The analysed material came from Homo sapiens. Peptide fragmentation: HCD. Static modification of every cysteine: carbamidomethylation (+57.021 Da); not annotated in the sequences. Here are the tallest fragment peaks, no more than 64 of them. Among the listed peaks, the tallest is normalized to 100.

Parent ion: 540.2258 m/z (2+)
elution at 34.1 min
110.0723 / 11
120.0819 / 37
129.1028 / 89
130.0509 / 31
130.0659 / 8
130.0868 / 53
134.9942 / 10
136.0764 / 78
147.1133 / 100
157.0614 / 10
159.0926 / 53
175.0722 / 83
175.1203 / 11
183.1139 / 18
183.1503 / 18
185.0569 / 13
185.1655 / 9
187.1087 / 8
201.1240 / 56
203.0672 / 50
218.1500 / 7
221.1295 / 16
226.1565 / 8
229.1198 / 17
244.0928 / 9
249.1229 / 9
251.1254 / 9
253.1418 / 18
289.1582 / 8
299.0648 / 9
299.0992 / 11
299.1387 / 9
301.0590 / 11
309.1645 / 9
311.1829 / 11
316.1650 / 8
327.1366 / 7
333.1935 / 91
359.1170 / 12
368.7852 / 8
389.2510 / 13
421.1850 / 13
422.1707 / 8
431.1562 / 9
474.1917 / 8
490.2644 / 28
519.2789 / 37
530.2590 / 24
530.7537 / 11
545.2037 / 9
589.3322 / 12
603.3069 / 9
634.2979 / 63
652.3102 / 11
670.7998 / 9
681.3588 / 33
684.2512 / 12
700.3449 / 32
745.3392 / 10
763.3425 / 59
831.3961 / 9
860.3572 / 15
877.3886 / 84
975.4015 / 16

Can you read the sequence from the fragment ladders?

The precursor sits at m/z 540.2258 with charge 2+, so the neutral mass is 1078.437 Da.

y series, C-terminal residue first, counted from water plus a proton (19.018):
y1 147.1133: +128.0955 = K
y2 333.1935: +186.0802 = W
y3 519.2789: +186.0854 = W
y4 634.2979: +115.0190 = D
y5 763.3425: +129.0446 = E
y6 877.3886: +114.0461 = N
What remains between the final y ion and the whole peptide (MH+)? 202.06 = possibly D + S

That gives [202.06]NEDWWK; these steps do not settle the rest.

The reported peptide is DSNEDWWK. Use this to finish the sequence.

202.06: DS, 202.059 by calculation
Peptide mass: 1078.436 Da (calculated).

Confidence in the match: 99%
Labelled peaks: 147.1133 y1, 333.1935 y2, 129.1028 y1-H2O, 877.3886 y6, 175.0722 a2, 634.2979 y4, 763.3425 y5, 130.0868 y1-NH3, 159.0926 W immonium, 203.0672 b2, 519.2789 y3, 860.3572 y6-NH3, 185.0569 b2-H2O, 299.0992 b3-H2O, 745.3392 y5-H2O, 244.0928 int. NE, 545.2037 int. NEDW, 431.1562 int. EDW, 316.1650 y2-NH3